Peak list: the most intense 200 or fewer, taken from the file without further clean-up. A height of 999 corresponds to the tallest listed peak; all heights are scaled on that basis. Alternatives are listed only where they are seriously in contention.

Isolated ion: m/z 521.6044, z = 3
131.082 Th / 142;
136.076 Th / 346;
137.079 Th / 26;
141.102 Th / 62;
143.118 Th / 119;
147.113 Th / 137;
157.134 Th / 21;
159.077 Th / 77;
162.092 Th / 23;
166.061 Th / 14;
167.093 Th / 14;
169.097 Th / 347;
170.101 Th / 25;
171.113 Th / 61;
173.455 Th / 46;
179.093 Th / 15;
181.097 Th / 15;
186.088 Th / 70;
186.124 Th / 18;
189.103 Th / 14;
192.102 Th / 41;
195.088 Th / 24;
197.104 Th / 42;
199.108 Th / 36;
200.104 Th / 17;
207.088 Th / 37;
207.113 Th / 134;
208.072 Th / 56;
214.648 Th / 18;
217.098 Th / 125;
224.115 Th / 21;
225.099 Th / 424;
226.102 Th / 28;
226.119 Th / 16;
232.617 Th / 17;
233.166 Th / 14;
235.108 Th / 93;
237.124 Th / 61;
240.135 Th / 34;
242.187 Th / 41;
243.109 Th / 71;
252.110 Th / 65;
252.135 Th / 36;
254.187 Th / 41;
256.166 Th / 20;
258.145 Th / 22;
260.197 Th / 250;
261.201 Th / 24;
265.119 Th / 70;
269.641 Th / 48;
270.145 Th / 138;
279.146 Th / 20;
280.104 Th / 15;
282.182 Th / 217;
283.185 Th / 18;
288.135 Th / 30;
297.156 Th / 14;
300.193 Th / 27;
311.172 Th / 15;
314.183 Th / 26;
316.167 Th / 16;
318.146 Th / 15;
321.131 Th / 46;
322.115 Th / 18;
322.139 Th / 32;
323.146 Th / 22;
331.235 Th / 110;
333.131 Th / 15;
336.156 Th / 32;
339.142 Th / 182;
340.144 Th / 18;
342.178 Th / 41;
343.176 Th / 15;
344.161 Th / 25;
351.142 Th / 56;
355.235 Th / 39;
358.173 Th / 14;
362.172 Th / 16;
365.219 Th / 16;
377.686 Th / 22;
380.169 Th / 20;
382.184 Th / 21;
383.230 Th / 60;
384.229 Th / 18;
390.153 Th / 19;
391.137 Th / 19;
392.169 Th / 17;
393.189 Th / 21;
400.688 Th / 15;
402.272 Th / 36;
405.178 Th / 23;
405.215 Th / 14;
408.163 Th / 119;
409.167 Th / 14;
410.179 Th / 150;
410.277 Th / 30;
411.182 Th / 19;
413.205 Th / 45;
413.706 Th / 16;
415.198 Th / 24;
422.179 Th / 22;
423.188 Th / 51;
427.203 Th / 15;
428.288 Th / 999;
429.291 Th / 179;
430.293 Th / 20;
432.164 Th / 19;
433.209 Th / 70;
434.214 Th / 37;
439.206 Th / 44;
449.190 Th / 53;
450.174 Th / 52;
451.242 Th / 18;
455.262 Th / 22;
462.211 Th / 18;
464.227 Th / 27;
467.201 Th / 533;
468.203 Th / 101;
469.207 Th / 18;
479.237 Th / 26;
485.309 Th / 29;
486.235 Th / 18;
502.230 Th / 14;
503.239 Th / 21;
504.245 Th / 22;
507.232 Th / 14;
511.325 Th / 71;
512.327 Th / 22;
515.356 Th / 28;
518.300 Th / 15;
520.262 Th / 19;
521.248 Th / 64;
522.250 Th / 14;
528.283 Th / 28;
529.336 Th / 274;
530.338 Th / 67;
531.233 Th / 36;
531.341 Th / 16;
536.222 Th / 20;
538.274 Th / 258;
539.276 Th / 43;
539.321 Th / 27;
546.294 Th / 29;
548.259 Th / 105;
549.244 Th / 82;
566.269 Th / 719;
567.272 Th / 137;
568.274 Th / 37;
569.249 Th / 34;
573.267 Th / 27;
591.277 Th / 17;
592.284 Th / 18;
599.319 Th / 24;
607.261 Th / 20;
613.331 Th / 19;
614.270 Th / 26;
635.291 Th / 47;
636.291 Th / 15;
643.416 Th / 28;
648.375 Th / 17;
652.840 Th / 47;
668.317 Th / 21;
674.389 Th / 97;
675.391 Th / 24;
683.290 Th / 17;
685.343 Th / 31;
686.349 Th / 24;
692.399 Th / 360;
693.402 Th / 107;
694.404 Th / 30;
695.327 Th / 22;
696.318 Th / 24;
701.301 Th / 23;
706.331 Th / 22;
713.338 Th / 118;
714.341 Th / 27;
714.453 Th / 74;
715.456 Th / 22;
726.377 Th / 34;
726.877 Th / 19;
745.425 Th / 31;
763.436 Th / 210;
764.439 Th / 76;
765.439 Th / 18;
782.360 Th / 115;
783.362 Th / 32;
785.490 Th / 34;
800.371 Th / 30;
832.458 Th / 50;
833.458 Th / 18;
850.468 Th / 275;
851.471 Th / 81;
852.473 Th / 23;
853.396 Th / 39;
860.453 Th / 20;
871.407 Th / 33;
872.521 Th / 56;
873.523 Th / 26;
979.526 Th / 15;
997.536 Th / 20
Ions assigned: 147.11 (y1 +K); 260.20 (y2 +I); 331.24 (y3 +A); 428.29 (y4 +P); 214.65 (y4^2); 529.34 (y5 +T); 692.40 (y6 +Y); 763.44 (y7 +A); 850.47 (y8 +S); 997.54 (y9 +F); 225.10 (b2 +SH); 339.14 (b3 +N); 410.18 (b4 +A); 467.20 (b5 +G); 566.27 (b6 +V); 713.34 (b7 +F); 800.37 (b8 +S); 400.69 (b8^2); 871.41 (b9 +A); 242.19 (y2-H2O); 410.28 (y4-H2O); 511.33 (y5-H2O); 256.17 (y5-H2O^2); 674.39 (y6-H2O); 745.43 (y7-H2O); 832.46 (y8-H2O); 979.53 (y9-H2O); 207.09 (b2-H2O); 321.13 (b3-H2O); 322.12 (b3-NH3); 392.17 (b4-H2O); 449.19 (b5-H2O); 450.17 (b5-NH3); 548.26 (b6-H2O); 549.24 (b6-NH3); 695.33 (b7-H2O); 696.32 (b7-NH3); 782.36 (b8-H2O); 853.40 (b9-H2O); 427.20 (b9-H2O^2); 197.10 (a2); 382.18 (a4); 439.21 (a5); 538.27 (a6); 685.34 (a7); 131.08 (int SA-CO); 141.10 (int PA-CO); 159.08 (int SA); 169.10 (int PA); 171.11 (int TP-CO); 181.10 (int TP-H2O); 186.09 (int NA); 199.11 (int TP); 207.11 (int FS-CO); 217.10 (int FS-H2O); 224.12 (int HN-CO); 235.11 (int FS); 237.12 (int YT-CO); 243.11 (int NAG); 252.11 (int HN); 252.14 (int TPA-H2O); 265.12 (int YT); 270.15 (int TPA); 282.18 (int PAI); 318.15 (int AYT-H2O); 322.14 (int SAY); 323.15 (int HNA); 336.16 (int AYT); 342.18 (int NAGV); 344.16 (int YTP-H2O); 362.17 (int YTP); 380.17 (int HNAG); 383.23 (int TPAI); 405.22 (int VFSA); 423.19 (int SAYT); 433.21 (int AYTP); 469.21 (int FSAY); 136.08 (imm Y); 137.08 (imm Y iso1); 170.10 (int PA iso1); 226.10 (b2 iso1); 261.20 (y2 iso1); 283.19 (int PAI iso1); 340.14 (b3 iso1); 411.18 (b4 iso1); 429.29 (y4 iso1); 430.29 (y4 iso2); 434.21 (int AYTP iso1); 468.20 (b5 iso1); 512.33 (y5-H2O iso1); 530.34 (y5 iso1); 531.34 (y5 iso2); 539.28 (a6 iso1); 567.27 (b6 iso1); 568.27 (b6 iso2); 675.39 (y6-H2O iso1); 686.35 (a7 iso1); 693.40 (y6 iso1); 694.40 (y6 iso2); 714.34 (b7 iso1); 764.44 (y7 iso1); 765.44 (y7 iso2); 783.36 (b8-H2O iso1); 833.46 (y8-H2O iso1); 851.47 (y8 iso1); 852.47 (y8 iso2)
Sequences that fit: {"SHNAGVFSAYTPAIK": "almost certain"}
PTMs: none
Calculated mass: 1561.7889 Da
Mass error: +1.6 ppm
Matched intensity: 80%
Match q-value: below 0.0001
Protein match: Formate acetyltransferase (pflB, D5RDZ7)
Order not shown by the fragments: S1-H2

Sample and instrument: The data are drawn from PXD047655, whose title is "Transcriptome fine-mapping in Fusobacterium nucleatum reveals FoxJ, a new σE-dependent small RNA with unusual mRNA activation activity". The origin of the sample is Fusobacterium nucleatum subsp. nucleatum ATCC 23726. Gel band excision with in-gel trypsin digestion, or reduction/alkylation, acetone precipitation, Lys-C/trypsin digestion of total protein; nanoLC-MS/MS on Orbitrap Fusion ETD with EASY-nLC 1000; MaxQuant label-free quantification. Experimental condition: strain: ATCC 23726; material: cells; genome: NZ_CP028109.1. Digestion enzyme: trypsin. Fragmentation by HCD; spectra measured on Orbitrap Fusion.